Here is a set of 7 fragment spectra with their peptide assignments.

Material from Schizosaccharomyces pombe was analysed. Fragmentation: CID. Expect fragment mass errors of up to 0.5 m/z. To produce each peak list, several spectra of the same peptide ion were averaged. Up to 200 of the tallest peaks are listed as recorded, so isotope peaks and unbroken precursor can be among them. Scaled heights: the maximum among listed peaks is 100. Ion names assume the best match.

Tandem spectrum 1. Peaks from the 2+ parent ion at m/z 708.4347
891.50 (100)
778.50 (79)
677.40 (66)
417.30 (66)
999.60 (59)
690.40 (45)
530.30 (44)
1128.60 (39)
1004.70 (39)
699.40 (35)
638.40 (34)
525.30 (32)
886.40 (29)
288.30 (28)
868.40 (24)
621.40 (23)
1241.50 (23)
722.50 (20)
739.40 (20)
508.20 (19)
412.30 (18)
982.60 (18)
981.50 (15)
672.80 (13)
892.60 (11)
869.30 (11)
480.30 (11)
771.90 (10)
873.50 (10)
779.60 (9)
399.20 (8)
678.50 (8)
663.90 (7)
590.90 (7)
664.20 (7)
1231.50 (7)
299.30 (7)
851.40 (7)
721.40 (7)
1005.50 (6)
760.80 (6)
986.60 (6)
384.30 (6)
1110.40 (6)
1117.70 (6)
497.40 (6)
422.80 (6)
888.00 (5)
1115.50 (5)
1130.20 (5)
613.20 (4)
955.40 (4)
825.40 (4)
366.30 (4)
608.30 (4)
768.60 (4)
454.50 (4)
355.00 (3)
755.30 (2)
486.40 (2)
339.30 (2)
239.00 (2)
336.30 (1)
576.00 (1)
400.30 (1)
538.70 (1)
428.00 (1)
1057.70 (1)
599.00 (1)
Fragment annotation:
y2 288.30
a4 384.30
y3-H2O 399.20
y3-H2O+i 400.30
b4 412.30
y3 417.30
a5 497.40
b5-NH3 508.20
b5 525.30
y4 530.30
b6-NH3 621.40
b6 638.40
y11-H2O²⁺ 663.90
y11²⁺ 672.80
y5 677.40
y5+i 678.50
parent-H2O²⁺ 699.40
b7-H2O 721.40
b7-NH3 722.50
b7 739.40
y6 778.50
y6+i 779.60
y7-H2O 873.50
b8 886.40
y7 891.50
y7+i 892.60
b9-H2O 981.50
b9-NH3 982.60
y8-H2O 986.60
b9 999.60
y8 1004.70
y9 1117.70
b10 1128.60
Rank 1: ALNLILTFLELR [very strong, 99%]

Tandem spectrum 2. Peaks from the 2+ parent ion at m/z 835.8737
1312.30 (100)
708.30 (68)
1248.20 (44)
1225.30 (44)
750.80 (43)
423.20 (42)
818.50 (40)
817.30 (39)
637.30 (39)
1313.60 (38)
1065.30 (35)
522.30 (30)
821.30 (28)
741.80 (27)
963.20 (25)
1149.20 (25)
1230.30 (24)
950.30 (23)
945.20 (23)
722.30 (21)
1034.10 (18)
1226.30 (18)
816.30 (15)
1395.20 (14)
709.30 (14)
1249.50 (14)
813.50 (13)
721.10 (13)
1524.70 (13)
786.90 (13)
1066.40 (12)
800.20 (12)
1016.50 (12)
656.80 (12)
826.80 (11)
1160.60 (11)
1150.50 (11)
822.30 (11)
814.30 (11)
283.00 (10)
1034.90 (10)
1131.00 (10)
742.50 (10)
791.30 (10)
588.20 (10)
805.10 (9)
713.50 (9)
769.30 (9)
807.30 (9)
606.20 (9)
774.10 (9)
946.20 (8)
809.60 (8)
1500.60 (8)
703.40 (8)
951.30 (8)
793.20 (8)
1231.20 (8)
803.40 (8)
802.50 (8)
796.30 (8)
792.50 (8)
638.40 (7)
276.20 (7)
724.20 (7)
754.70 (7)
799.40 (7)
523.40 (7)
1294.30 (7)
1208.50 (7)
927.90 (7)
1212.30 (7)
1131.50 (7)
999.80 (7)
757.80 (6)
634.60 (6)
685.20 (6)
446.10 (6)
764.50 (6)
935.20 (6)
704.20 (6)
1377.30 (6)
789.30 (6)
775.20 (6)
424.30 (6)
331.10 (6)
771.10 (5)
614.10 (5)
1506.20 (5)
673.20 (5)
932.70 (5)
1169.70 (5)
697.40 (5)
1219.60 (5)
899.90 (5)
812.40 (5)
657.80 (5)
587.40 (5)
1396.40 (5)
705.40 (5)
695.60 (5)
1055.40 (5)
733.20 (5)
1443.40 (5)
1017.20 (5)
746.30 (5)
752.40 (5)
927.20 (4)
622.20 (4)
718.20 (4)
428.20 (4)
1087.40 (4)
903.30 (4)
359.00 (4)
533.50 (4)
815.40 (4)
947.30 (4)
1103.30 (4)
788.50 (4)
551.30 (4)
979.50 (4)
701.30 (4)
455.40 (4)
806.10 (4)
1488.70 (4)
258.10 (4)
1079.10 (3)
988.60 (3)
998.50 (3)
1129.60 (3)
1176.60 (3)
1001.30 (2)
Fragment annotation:
a4 331.10
b4 359.00
y3 423.20
y3+i 424.30
b5 446.10
y4 522.30
y4+i 523.40
b6-H2O 588.20
b6 606.20
y5 637.30
y5+i 638.40
y11²⁺ 656.80
y6 708.30
y6+i 709.30
b7 721.10
y12²⁺ 722.30
y13²⁺ 750.80
y14²⁺ 807.30
y7 821.30
y7+i 822.30
parent-H2O²⁺ 826.80
b9-H2O 945.20
b9-H2O+i 946.20
y8 950.30
y8+i 951.30
b9 963.20
b10 1034.10
b10+i 1034.90
y9 1065.30
y9+i 1066.40
b11 1149.20
y10 1225.30
y10+i 1226.30
b12-H2O 1230.30
b12-H2O+i 1231.20
b12 1248.20
y11-H2O 1294.30
y11 1312.30
b13-H2O 1377.30
y12 1443.40
y13 1500.60
Rank 1: GLGMSC(cam)DEIADVFEK [very strong, 99%]

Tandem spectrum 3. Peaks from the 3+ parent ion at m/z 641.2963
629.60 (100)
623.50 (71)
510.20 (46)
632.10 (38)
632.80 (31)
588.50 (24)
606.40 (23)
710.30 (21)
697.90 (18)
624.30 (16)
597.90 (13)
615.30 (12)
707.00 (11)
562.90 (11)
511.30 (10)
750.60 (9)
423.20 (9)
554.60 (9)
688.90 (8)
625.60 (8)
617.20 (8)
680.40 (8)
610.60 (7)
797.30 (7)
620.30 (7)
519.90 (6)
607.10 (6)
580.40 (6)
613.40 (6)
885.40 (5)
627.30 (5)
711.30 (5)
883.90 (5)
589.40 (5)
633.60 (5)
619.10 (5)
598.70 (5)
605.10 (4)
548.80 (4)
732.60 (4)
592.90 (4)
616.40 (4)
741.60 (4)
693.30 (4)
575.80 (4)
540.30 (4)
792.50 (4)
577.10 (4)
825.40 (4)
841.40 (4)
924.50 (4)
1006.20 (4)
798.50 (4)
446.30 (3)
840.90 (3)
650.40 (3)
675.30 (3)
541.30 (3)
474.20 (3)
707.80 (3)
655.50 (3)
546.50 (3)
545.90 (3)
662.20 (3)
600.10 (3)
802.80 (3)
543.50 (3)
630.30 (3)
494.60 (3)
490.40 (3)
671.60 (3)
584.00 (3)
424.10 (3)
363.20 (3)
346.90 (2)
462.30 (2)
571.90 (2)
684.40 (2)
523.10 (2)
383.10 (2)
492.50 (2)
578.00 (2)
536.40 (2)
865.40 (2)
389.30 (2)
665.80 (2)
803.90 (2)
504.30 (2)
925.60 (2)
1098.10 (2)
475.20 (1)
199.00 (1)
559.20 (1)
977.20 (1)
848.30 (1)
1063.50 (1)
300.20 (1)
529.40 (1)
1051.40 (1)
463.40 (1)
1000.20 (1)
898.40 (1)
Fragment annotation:
y3 423.20
y3+i 424.10
y4 510.20
y4+i 511.30
b12-H2O²⁺ or y11-H2O²⁺ 597.90
y5 623.50
b13²⁺ 650.40
b14-H2O²⁺ 697.90
b14²⁺ 707.00
y6 or b7 710.30
b15²⁺ 750.60
b8 825.40
y15²⁺ 840.90
b9 924.50
b9+i 925.60
Rank 1: AGLM(ox)SHPDVNSSSISTM(ox)R [very strong, 99%]

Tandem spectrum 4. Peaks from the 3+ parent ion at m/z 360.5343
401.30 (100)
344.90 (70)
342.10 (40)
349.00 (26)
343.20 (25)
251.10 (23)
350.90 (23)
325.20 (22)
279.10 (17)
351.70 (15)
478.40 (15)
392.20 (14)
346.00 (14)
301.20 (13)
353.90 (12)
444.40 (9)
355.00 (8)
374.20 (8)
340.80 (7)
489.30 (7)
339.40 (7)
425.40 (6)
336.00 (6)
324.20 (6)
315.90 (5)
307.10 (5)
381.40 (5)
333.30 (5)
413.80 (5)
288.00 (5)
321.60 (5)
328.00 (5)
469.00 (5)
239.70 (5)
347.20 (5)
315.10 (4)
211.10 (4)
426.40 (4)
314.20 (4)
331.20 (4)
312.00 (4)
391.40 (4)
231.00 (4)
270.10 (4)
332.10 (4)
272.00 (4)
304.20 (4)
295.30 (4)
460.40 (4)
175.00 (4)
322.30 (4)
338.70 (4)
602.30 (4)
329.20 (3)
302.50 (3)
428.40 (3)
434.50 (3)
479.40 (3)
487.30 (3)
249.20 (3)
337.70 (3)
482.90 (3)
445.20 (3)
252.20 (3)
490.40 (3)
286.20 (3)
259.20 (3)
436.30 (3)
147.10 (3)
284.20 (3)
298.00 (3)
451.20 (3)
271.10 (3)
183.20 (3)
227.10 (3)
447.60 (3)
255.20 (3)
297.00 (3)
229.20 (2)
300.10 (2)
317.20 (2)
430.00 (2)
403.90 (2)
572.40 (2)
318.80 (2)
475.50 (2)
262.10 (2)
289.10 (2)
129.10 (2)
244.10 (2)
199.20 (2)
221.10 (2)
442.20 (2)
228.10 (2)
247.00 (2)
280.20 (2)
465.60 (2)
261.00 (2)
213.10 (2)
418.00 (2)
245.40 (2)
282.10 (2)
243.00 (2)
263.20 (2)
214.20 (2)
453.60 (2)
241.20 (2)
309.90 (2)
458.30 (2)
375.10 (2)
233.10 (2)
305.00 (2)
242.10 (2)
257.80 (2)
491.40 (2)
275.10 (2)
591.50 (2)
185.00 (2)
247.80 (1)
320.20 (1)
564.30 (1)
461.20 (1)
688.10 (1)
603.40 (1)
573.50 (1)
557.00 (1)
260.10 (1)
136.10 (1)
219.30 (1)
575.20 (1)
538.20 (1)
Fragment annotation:
y1 147.10
a2 251.10
b2 279.10
y2 284.20
y6²⁺ 344.90
b3 392.20
y7²⁺ 401.30
y4 478.40
y4+i 479.40
b4 489.30
b4+i 490.40
Rank 1: DYIPLPPHK [very strong, 99%]

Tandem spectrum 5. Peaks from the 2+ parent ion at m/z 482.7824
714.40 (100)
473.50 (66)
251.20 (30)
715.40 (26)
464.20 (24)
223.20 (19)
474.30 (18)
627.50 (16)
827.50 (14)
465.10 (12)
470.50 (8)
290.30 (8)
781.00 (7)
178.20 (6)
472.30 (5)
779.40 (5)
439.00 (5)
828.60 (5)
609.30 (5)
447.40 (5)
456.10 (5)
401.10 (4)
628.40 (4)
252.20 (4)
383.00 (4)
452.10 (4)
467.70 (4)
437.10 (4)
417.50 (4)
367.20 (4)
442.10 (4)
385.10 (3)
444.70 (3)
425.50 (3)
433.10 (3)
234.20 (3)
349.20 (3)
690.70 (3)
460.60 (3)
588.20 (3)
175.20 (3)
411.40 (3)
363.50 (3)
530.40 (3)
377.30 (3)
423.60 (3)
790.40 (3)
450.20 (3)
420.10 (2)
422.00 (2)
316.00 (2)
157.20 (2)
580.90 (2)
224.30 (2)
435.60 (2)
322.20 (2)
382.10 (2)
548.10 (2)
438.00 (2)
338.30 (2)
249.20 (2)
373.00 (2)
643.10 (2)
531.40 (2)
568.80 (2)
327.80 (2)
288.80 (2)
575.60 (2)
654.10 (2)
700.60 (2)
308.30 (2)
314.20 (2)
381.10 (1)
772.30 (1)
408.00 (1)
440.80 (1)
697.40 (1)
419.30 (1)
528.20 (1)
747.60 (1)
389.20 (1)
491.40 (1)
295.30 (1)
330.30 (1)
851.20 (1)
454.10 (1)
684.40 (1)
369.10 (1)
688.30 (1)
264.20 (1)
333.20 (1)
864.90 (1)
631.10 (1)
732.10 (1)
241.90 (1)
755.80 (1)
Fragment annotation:
y1-H2O 157.20
y1 175.20
a2 223.20
b2 251.20
parent-H2O²⁺ 473.50
y5-H2O 609.30
y5 627.50
y5+i 628.40
y6 714.40
y6+i 715.40
b7 790.40
y7 827.50
y7+i 828.60
Rank 1: HISPILER [very strong, 99%]

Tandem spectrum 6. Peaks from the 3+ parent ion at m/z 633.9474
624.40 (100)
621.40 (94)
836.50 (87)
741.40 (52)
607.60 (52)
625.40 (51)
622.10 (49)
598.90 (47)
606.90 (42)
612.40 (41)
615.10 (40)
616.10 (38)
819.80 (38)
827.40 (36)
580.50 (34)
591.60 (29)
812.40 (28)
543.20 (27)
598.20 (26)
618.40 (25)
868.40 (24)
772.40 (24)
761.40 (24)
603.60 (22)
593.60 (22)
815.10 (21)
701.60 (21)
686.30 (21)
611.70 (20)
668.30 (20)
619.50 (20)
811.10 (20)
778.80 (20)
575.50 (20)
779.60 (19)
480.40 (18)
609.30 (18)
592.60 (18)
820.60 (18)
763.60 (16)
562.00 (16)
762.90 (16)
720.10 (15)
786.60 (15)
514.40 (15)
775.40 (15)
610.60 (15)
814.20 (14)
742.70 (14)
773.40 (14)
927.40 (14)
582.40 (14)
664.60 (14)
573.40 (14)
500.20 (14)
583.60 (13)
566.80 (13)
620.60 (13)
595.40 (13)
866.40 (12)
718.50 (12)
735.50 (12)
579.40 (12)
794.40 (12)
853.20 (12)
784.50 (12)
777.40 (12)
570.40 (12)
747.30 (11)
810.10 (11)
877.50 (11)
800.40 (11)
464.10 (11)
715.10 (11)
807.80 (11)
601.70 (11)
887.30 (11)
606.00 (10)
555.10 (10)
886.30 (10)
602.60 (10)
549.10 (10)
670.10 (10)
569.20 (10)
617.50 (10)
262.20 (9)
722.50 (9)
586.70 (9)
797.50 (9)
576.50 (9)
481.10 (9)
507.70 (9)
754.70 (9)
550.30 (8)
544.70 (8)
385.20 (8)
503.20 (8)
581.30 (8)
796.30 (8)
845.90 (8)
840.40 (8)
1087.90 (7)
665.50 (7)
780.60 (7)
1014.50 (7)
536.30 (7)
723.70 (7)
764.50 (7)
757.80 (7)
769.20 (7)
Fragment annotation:
y2 262.20
y8²⁺ 464.10
y4 480.40
y9²⁺ 507.70
y10²⁺ 543.20
b10²⁺ 544.70
b5 573.40
b11²⁺ 580.50
y11²⁺ 607.60
y12²⁺ 664.60
b6-H2O 668.30
b6 686.30
y13²⁺ 715.10
y6 741.40
y14²⁺ 772.40
b14²⁺ 784.50
y7 812.40
b15²⁺ 819.80
y15²⁺ 836.50
b16²⁺ 877.50
b8 886.30
y8 927.40
y9 1014.50
Rank 1: DLQDTIEASDANM(ox)FADK [very strong, 99%]

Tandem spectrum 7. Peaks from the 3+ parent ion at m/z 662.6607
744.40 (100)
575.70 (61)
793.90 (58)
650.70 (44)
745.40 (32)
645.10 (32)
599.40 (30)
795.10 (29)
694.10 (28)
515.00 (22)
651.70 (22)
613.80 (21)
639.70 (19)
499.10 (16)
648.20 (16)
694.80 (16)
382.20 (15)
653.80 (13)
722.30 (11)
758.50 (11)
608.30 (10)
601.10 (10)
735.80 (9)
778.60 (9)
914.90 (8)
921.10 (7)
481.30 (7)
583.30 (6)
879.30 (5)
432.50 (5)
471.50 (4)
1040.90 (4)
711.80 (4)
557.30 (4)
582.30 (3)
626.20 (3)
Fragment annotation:
b3-H2O 382.20
y4 432.50
b4-H2O 481.30
b4 499.10
y9²⁺ 515.00
y16³⁺ 575.70
b5-H2O 582.30
y17³⁺ 613.80
y13²⁺ 694.10
y14²⁺ 744.40
y7 or b7 758.50
y15²⁺ 793.90
Rank 1: FDHVTGTAENRPQTPSTK [strong, 90%]